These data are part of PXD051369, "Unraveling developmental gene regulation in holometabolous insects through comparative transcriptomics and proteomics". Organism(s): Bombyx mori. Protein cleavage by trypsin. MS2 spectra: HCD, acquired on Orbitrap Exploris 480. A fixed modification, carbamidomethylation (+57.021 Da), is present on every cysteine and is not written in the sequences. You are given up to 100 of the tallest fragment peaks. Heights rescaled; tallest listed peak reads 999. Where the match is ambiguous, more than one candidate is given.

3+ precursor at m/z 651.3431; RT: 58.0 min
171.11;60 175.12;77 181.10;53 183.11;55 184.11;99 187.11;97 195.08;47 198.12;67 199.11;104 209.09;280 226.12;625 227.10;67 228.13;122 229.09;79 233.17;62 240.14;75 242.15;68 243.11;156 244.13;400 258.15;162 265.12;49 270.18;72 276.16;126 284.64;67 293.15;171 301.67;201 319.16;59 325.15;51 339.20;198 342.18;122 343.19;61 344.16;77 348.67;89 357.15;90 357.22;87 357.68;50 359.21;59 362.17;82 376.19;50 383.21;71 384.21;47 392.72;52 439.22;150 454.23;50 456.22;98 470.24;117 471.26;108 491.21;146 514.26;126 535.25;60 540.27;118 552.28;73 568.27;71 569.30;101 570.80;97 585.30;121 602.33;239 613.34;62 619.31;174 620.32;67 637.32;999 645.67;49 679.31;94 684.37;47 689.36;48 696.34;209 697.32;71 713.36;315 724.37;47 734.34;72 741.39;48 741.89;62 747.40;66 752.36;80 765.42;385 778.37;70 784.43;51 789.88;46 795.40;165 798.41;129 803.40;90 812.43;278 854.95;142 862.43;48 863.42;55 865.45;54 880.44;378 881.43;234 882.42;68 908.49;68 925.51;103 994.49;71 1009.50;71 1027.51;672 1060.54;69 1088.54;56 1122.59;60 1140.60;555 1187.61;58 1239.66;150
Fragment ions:
171.11: int. PT-CO
181.10: int. PT-H2O
199.11: int. PT
226.12: b2-H2O
228.13: int. LN
229.09: int. NN
243.11: int. NQ
244.13: b2
258.15: y2-H2O
265.12: int. TY
276.16: y2
284.64: b5-NH3^2+
293.15: b5^2+
319.16: y5^2+
339.20: b3-H2O
342.18: int. LNN
344.16: int. PTY-H2O
348.67: b6-NH3^2+
357.15: int. NNQ
357.22: b3
362.17: int. PTY
383.21: y6^2+
439.22: y3
454.23: b4-NH3
456.22: int. NNQV
470.24: int. LNNQ
471.26: b4
491.21: int. PTYE
514.26: y8^2+
540.27: y4
568.27: b5-NH3
570.80: y9^2+
585.30: b5
619.31: y5-H2O
637.32: y5
645.67: p-NH3^3+
684.37: y11^2+
696.34: b6-NH3
713.36: b6
741.39: y12^2+
741.89: y12^2+ isotope
747.40: y6-H2O
765.42: y6
784.43: a7
795.40: b7-NH3
798.41: y13^2+
812.43: b7
854.95: y14^2+
862.43: y7-H2O
863.42: y7-NH3
880.44: y7
908.49: b8-NH3
925.51: b8
1009.50: y8-H2O
1027.51: y8
1122.59: y9-H2O
1140.60: y9
1187.61: b10
1239.66: y10
Putative IDs:
1) DKLNNQVLFDKPTYEK [0.99]
Theoretical neutral mass: 1951.0051 Da; Explained intensity: 74%; Species: Bombyx mori; Residues the ladder does not order: D1-K2, E15-K16